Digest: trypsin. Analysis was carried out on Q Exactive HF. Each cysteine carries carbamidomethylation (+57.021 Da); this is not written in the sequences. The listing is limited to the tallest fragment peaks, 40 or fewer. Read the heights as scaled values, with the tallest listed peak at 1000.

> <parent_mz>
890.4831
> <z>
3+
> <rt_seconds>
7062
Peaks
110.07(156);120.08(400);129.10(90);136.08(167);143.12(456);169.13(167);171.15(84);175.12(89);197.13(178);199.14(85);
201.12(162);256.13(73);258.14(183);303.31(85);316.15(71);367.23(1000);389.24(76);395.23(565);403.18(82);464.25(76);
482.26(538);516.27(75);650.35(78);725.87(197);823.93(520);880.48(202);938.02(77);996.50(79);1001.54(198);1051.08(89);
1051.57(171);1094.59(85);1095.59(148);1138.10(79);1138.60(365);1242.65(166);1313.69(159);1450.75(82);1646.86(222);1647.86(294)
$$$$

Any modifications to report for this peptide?
Yes, list cyclisation to pyroglutamate on the N-terminus.

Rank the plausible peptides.
[-17.0265]-QLGISSVELLPVHAFVNDQHLLEK (99%)

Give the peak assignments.
  389.24 y3 +LEK
  996.50 y8
  1095.59 y9 +V
  1242.65 y10 +F
  1313.69 y11 +A
  1450.75 y12 +H
  725.87 y12^2
  1646.86 y14 +PV
  823.93 y14^2
  880.48 y15^2 +L
  1001.54 y17^2 +EL
  1051.08 y18^2 +V
  1094.59 y19^2 +S
  1138.10 y20^2 +S
  395.23 b4
  482.26 b5 +S
  129.10 y1-H2O
  258.14 y2-H2O
  464.25 b5-H2O
  650.35 b7-H2O
  197.13 a2
  367.23 a4
  201.12 internal IS
  316.15 internal SVE
  403.18 internal SSVE
  110.07 H immonium
  120.08 F immonium
  1051.57 y18^2 isotope
  1647.86 y14 isotope

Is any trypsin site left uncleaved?
No missed cleavages.

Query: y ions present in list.
y3, y8, y9, y10, y11, y12, y14, y15, y17, y18, y19 and y20.

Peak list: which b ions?
b4 and b5.